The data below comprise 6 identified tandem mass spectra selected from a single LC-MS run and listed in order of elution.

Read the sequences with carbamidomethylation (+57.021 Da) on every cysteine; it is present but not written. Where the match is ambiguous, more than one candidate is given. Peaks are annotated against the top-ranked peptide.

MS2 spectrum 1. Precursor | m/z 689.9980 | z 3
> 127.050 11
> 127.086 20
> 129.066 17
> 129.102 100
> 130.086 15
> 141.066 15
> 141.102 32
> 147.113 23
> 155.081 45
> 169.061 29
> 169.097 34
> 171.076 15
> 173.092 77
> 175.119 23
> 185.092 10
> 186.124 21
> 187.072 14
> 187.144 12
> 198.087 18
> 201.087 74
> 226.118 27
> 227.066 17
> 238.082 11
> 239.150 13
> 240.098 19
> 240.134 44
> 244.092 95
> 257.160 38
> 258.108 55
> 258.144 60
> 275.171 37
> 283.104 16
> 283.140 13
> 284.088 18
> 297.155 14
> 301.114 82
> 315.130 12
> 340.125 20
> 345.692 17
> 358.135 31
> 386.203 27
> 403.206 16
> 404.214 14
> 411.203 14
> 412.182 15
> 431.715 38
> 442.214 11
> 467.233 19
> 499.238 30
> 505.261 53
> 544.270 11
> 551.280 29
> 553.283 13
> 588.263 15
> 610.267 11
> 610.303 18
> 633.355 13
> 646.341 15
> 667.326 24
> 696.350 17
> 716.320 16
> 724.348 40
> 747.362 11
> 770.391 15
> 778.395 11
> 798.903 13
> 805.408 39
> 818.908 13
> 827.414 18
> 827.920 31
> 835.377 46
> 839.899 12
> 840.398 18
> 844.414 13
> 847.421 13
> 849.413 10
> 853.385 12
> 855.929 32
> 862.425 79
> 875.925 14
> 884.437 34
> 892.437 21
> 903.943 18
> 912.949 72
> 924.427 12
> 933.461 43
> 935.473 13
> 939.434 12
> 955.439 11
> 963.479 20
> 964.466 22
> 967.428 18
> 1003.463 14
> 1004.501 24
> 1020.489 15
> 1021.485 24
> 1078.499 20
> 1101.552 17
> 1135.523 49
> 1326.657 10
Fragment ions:
y1 +K: 147.11
y2 +Q: 275.17
y3 +E: 404.21
y4 +T: 505.26
y5 +K: 633.36
y6^2 +G: 345.69
y7 +D: 805.41
y7^2: 403.21
y8 +G: 862.43
y8^2: 431.72
y9 +A: 933.46
y9^2: 467.23
y10 +A: 1004.50
y11 +P: 1101.55
y11^2: 551.28
y14 +PGA: 1326.66
y16^2 +GR: 770.39
y17^2 +G: 798.90
y18^2 +G: 827.41
y19^2 +G: 855.93
y20^2 +G: 884.44
y21^2 +G: 912.95
b2 +[Carbamyl]-AE: 244.09
b3 +G: 301.11
b4 +G: 358.14
b12: 967.43
b14 +PA: 1135.52
y1-H2O: 129.10
y1-NH3: 130.09
y2-H2O: 257.16
y2-NH3: 258.14
y3-H2O: 386.20
y8-H2O: 844.41
y18-NH3^2: 818.91
y19-NH3^2: 847.42
y20-NH3^2: 875.93
y21-H2O^2: 903.94
b3-H2O: 283.10
b4-H2O: 340.13
a12: 939.43
internal-PG-CO: 127.09
internal-GA: 129.07
internal-AP-CO: 141.10
internal-PG: 155.08
internal-EG-H2O: 169.06
internal-AP: 169.10
internal-GK: 186.12
internal-EG: 187.07
internal-PGA: 226.12
internal-EQ-H2O: 240.10
internal-APA: 240.13
internal-EQ: 258.11
internal-GAPA: 297.16
internal-AAGD: 315.13
internal-PAAGD: 412.18
y18^2 13C: 827.92
Putative IDs: {"[Carbamyl]-AEGGGGGGRPGAPAAGDGKTEQK": "confident, 99%"}
Chemical formula: C82H134N30O33; Share of listed intensity explained: 67%; Bonds covered: 18 of 22

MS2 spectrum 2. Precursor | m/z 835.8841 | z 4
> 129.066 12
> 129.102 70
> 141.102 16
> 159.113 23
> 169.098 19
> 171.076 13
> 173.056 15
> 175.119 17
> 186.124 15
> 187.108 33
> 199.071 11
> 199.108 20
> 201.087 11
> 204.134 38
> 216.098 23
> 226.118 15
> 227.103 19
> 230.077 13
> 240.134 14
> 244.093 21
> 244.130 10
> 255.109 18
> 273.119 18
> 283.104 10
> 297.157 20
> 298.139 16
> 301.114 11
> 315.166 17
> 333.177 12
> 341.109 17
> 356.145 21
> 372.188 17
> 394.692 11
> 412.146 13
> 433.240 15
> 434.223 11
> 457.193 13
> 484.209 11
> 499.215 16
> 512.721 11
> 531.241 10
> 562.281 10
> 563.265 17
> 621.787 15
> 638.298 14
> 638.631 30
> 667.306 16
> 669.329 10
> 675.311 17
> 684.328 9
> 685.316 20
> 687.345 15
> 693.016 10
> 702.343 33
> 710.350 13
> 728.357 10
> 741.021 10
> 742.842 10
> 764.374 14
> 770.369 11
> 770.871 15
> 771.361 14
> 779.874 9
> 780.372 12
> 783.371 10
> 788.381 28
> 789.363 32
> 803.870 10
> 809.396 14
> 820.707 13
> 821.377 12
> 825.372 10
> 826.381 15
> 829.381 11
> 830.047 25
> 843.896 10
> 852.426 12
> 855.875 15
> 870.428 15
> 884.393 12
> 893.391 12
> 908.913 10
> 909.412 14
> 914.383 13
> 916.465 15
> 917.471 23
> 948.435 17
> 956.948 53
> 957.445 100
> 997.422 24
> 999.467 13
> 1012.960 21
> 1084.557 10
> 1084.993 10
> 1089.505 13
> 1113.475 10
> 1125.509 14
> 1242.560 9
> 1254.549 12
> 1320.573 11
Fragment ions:
y2 +GK: 204.13
y4 +TQ: 433.24
y5 +E: 562.28
y7 +PE: 788.38
y7^2: 394.69
y8 +K: 916.47
y15^2: 843.90
y17^2 +PE: 956.95
y17^3: 638.30
y20^2 +GAQ: 1084.99
b2 +VS: 187.11
b3 +Q: 315.17
b4 +G: 372.19
b7 +SKD: 702.34
b9 +PA: 870.43
b10 +E: 999.47
y1-H2O: 129.10
y2-H2O: 186.12
y7-H2O: 770.37
y7-NH3: 771.36
y14-NH3^2: 770.87
y17-NH3^2: 948.44
b2-H2O: 169.10
b3-H2O: 297.16
b3-NH3: 298.14
b7-H2O: 684.33
b7-NH3: 685.32
b9-H2O: 852.43
a2: 159.11
internal-GDG: 230.08
internal-DGA: 244.09
internal-SQG-H2O: 255.11
internal-SQG: 273.12
internal-GDGA: 301.11
internal-PEE: 356.15
internal-PEET: 457.19
internal-PRDGDK: 669.33
internal-PEETPR: 710.35
y17^3 13C: 638.63
y8 13C: 917.47
y17^2 13C: 957.45
Putative IDs: {"VSQGSKDPAEGDGAQPEETPRDGDKPEETQGK with an M+1 precursor": "probable, 85%", "none of these": "unlikely, 15%"}
Chemical formula: C135H215N41O58; Share of listed intensity explained: 52%; Bonds covered: 14 of 31

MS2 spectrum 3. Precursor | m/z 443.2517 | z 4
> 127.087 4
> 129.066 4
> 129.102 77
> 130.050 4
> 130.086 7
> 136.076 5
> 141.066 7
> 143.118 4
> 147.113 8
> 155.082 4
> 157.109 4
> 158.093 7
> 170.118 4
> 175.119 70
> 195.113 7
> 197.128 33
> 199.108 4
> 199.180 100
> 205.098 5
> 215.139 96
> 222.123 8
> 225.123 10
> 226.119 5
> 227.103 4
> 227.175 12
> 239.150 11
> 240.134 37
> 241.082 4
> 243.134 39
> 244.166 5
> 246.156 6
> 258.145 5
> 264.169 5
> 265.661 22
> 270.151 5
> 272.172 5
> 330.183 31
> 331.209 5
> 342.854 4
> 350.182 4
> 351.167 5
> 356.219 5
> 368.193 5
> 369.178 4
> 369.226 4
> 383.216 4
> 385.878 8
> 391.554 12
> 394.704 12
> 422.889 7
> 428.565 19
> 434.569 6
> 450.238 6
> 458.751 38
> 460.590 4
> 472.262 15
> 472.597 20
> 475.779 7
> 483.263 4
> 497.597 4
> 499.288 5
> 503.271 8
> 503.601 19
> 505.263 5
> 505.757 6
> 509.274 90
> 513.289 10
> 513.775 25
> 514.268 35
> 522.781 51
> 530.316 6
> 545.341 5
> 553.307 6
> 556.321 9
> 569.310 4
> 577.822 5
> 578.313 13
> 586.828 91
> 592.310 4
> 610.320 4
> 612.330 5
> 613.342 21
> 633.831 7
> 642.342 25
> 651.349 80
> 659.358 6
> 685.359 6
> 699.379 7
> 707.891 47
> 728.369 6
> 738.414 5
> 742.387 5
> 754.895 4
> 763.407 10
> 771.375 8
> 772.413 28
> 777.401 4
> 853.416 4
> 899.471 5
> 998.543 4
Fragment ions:
y1 +R: 175.12
y4 +AQR: 530.32
y4^2: 265.66
y5 +E: 659.36
y5^2: 330.18
y6^2 +E: 394.70
y7^2 +K: 458.75
y8^2 +Q: 522.78
y9^2 +K: 586.83
y9^3: 391.55
y10^2 +E: 651.35
y10^3: 434.57
y11^2 +L: 707.89
y11^3: 472.26
y12^2 +E: 772.41
b2 +II: 227.18
b3 +E: 356.22
b9^2: 556.32
y1-H2O: 157.11
y1-NH3: 158.09
y4-NH3: 513.29
y6-NH3: 771.38
y7-NH3: 899.47
y7-NH3^2: 450.24
y8-H2O^2: 513.78
y8-NH3^2: 514.27
y9-H2O^2: 577.82
y9-NH3^2: 578.31
y11-NH3^2: 699.38
y12-H2O^2: 763.41
b10-NH3^2: 612.33
a2: 199.18
internal-IE-CO: 215.14
internal-IE-H2O: 225.12
internal-EK-H2O: 240.13
internal-IE: 243.13
internal-EK: 258.15
internal-LEKQ: 499.29
y11^3 13C: 472.60
Putative IDs: {"IIELEKQKEEAQRR": "confident, 99%"}
Chemical formula: C75H132N24O25; Share of listed intensity explained: 64%; Bonds covered: 10 of 13

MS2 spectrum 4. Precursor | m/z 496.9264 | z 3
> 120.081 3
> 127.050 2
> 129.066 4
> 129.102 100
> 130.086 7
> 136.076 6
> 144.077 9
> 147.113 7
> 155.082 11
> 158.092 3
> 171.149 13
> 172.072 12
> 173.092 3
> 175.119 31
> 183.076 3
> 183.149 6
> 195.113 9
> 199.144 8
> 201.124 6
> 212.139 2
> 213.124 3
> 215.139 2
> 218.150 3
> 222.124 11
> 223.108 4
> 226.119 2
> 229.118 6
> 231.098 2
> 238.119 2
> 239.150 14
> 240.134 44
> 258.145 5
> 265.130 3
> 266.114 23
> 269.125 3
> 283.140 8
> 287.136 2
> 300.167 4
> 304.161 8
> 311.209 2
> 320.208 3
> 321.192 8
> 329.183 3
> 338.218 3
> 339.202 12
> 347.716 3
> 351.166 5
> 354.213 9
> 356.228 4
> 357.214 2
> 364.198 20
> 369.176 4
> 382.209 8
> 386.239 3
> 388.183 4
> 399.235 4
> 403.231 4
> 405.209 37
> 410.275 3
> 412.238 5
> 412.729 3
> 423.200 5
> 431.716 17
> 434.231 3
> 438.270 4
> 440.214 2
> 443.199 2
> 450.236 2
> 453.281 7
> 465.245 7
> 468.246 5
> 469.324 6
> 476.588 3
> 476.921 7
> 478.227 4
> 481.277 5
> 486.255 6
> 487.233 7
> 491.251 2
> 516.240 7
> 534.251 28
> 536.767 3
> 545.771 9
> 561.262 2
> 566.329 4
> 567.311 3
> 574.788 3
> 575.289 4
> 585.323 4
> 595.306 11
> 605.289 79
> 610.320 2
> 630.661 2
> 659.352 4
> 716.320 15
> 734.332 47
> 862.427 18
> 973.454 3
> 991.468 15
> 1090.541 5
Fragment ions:
y1 +R: 175.12
y2 +E: 304.16
y3 +T: 405.21
y4 +E: 534.25
y5 +A: 605.29
y6 +E: 734.33
y7 +K: 862.43
y7^2: 431.72
y8 +E: 991.47
y9 +V: 1090.54
y9^2: 545.77
y10^2 +V: 595.31
y11^2 +K: 659.35
b1 +[Carbamyl]-Q: 172.07
b2 +K: 300.17
b3 +V: 399.24
y1-NH3: 158.09
y2-NH3: 287.14
y3-NH3: 388.18
y4-H2O: 516.24
y6-H2O: 716.32
y7-NH3^2: 423.20
y8-H2O: 973.45
y8-H2O^2: 487.23
y9-H2O^2: 536.77
b2-NH3: 283.14
b3-NH3: 382.21
b4-NH3: 481.28
b5-NH3: 610.32
b7-NH3^2: 434.23
a1: 144.08
precursor-NH3^3: 491.25
internal-VV-CO: 171.15
internal-VV: 199.14
internal-VE-CO: 201.12
internal-VE: 229.12
internal-ET: 231.10
internal-EK-H2O: 240.13
internal-EK: 258.15
internal-KEA: 329.18
internal-VEK-H2O: 339.20
internal-VEK: 357.21
internal-VEKE: 486.26
Putative IDs: {"[Carbamyl]-QKVVEKEAETER": "confident, 99%"}
Chemical formula: C61H105N19O24; Share of listed intensity explained: 58%; Bonds covered: 11 of 11

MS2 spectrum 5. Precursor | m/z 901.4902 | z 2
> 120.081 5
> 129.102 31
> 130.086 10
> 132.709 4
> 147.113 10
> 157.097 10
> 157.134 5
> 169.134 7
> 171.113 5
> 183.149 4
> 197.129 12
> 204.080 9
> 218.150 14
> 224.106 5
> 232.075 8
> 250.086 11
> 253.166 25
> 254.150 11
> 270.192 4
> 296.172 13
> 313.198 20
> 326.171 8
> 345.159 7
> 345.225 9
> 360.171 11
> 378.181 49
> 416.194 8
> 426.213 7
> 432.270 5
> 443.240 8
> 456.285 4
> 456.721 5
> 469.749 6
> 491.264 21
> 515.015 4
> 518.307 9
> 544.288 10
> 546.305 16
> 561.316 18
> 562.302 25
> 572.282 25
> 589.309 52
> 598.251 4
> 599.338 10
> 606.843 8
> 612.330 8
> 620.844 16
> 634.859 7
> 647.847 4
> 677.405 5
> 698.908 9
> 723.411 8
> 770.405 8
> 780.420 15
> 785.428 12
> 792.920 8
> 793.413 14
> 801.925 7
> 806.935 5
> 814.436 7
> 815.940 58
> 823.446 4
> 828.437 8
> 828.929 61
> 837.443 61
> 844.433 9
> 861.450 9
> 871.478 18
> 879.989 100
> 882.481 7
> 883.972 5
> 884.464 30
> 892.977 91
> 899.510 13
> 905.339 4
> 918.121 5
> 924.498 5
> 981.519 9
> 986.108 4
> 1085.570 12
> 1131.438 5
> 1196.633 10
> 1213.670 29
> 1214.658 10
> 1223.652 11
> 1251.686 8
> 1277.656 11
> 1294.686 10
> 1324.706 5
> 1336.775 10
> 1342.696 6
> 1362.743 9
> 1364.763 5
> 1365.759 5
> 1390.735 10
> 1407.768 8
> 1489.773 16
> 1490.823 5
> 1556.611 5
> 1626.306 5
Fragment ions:
y1 +K: 147.11
y2 +A: 218.15
y3 +C: 378.18
y4 +I: 491.26
y5 +A: 562.30
y8 +GLE: 861.45
y11 +PVR: 1213.67
y13 +FE: 1489.77
y14^2 +R: 823.45
b1 +[Carbamyl]-L: 157.10
b2 +R: 313.20
b4 +FE: 589.31
b6 +PV: 785.43
b10^2: 620.84
b13^2 +AIC: 792.92
b14^2 +A: 828.44
y1-NH3: 130.09
y3-H2O: 360.17
y12-H2O: 1324.71
y14-H2O^2: 814.44
b2-NH3: 296.17
b3-NH3: 443.24
b4-NH3: 572.28
b7-NH3: 924.50
b8-NH3: 981.52
b10-NH3: 1223.65
b10-NH3^2: 612.33
b11-NH3: 1294.69
b11-NH3^2: 647.85
b12-NH3: 1407.77
a1: 129.10
a3: 432.27
a4: 561.32
precursor-NH3^2: 892.98
internal-PV-CO: 169.13
internal-GL: 171.11
internal-PV: 197.13
internal-CA-CO: 204.08
internal-CA: 232.08
internal-EPV: 326.17
internal-AIC: 345.16
internal-AICA: 416.19
F immonium: 120.08
Putative IDs: {"[Carbamyl]-LRFEPVRGLEAICAK": "confident, 99%"}
Chemical formula: C79H132N24O22S; Share of listed intensity explained: 47%; Bonds covered: 10 of 14

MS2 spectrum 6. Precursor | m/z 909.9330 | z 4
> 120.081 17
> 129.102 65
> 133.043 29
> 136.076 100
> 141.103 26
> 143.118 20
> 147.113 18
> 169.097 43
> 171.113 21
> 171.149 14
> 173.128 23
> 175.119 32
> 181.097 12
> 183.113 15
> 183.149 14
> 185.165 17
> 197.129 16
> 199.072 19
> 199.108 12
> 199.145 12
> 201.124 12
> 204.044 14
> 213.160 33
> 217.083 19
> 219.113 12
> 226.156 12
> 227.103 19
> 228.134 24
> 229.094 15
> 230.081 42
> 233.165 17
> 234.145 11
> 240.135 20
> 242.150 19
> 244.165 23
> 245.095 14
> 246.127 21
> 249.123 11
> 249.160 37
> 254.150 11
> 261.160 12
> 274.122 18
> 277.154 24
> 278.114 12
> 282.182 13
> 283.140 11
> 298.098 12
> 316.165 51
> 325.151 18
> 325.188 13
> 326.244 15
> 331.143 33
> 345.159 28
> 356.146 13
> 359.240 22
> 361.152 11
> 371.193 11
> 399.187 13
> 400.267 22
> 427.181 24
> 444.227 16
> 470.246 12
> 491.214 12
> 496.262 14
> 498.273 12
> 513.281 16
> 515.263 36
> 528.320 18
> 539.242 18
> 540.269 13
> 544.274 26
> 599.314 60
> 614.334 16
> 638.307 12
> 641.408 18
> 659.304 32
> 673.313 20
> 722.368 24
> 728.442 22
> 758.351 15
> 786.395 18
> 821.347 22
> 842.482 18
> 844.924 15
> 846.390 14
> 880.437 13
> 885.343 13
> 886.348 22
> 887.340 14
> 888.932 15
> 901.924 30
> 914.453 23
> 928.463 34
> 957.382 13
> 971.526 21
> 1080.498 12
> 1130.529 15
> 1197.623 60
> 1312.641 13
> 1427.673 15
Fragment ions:
y1 +K: 147.11
y2 +P: 244.17
y3 +R: 400.27
y4 +Q: 528.32
y5 +L: 641.41
y6 +S: 728.44
y7 +N: 842.48
y8 +E: 971.53
y10 +PE: 1197.62
y10^2: 599.31
y11 +D: 1312.64
y12 +D: 1427.67
y16^2: 928.46
b2 +YL: 277.15
b4 +VH: 513.28
b5 +C: 673.31
b6 +L: 786.40
b7 +Q: 914.45
b9 +SE: 1130.53
y1-H2O: 129.10
y2-H2O: 226.16
a2: 249.16
internal-PAF: 316.17
internal-PEE: 356.15
internal-FLDD: 491.21
internal-HCLQ: 539.24
internal-PAFLD: 544.27
internal-PAFLDD: 659.30
F immonium: 120.08
C(cam) immonium: 133.04
Y immonium: 136.08
Putative IDs: {"YLVHCLQSELNNYM[Oxidation]PAFLDDPEENSLQRPK": "confident, 99%"}
Chemical formula: C159H242N42O52S2; Share of listed intensity explained: 41%; Bonds covered: 18 of 29

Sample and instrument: Sampled organism(s): Homo sapiens. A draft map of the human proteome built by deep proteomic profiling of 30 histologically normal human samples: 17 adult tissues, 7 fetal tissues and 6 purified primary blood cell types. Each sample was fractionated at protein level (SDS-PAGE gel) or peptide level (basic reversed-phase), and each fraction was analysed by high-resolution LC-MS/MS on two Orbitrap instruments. Experimental condition: clinical group: histologically normal; time: fetal; material: testis; extract: basic reversed-phase peptide fractionation; method: basic reversed-phase fractionation, LTQ Orbitrap Elite; fraction: 13. Digested with trypsin. The technique used to fragment the peptides was HCD.